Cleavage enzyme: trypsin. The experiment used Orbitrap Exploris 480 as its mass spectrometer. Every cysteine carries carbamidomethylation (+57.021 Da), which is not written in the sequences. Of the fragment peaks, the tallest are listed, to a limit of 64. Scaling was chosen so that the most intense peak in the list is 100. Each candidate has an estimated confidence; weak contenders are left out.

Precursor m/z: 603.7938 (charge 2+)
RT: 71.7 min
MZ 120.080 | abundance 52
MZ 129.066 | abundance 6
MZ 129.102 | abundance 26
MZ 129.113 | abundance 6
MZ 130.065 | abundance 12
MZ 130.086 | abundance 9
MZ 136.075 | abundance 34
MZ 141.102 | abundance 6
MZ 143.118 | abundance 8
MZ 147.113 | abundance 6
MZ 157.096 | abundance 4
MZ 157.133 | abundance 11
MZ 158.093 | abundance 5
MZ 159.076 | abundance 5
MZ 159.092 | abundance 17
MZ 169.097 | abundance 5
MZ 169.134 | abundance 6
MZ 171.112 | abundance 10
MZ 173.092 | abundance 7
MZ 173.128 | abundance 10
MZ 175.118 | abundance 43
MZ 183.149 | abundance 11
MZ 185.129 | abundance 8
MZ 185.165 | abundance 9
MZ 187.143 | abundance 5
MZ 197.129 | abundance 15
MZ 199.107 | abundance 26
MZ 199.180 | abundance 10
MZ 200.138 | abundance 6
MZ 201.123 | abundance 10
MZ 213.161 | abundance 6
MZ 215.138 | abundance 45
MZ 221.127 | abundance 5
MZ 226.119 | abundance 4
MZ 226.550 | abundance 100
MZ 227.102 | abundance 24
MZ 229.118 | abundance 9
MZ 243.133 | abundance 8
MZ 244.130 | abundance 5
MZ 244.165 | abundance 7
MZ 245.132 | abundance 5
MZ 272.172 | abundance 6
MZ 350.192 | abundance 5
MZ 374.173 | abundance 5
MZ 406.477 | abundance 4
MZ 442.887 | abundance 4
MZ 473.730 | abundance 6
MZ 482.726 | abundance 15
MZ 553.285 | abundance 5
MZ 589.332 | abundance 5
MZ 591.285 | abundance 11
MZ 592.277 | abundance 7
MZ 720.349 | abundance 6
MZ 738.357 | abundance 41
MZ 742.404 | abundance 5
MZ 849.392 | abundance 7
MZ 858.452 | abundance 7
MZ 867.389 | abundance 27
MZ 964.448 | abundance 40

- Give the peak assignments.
  175.118 (y1), 591.285 (y4), 738.357 (y5), 867.389 (y6), 964.448 (y7), 482.726 (y7^2), 243.133 (b2), 158.093 (y1-NH3), 720.349 (y5-H2O), 849.392 (y6-H2O), 215.138 (a2), 120.080 (F immonium), 129.113 (R immonium), 159.092 (W immonium)

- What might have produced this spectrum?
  {"ELPEFTWER": "98%"}

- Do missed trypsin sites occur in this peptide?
  No missed sites.